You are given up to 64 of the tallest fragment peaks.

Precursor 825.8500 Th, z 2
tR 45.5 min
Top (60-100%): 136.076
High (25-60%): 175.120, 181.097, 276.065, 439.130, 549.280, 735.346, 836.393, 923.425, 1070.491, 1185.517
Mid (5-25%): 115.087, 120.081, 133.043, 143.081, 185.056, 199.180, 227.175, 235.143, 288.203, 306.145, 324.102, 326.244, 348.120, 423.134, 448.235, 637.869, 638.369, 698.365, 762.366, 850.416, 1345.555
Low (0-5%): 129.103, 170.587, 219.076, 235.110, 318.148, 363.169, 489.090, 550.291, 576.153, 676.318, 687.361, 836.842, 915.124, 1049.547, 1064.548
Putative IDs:
#1 (carb)-VYC(cam)DFSTGETC(cam)IR (almost certain)
Molecular formula: C68H103N19O25S2
Precursor error: +2.5 ppm
Backbone bonds with an ion: 11 of 12
Species: Homo sapiens
Annotated peaks: 115.087 [a1+], 120.081 [Imm-F], 133.043 [Imm-C(cam)], 136.076 [Imm-Y], 143.081 [b1+], 175.120 [y1+], 235.110 [internal-FS], 276.065 [internal-C(cam)D], 288.203 [y2+], 306.145 [b2+], 324.102 [internal-YC(cam)], 423.134 [internal-C(cam)DF], 439.130 [internal-YC(cam)D], 448.235 [y3+], 549.280 [y4+], 735.346 [y6+], 836.393 [y7+], 923.425 [y8+], 1070.491 [y9+], 1185.517 [y10+], 1345.555 [y11+]

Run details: The sample is from Homo sapiens. Sample conditions: material: lung tissue; clinical group: lung squamous cell carcinoma tumor; method: label-free LC-MS/MS, Q Exactive, basic reversed-phase fractionation; fraction: bRPLC fraction 09. The protease used was trypsin. Fragmentation used: HCD.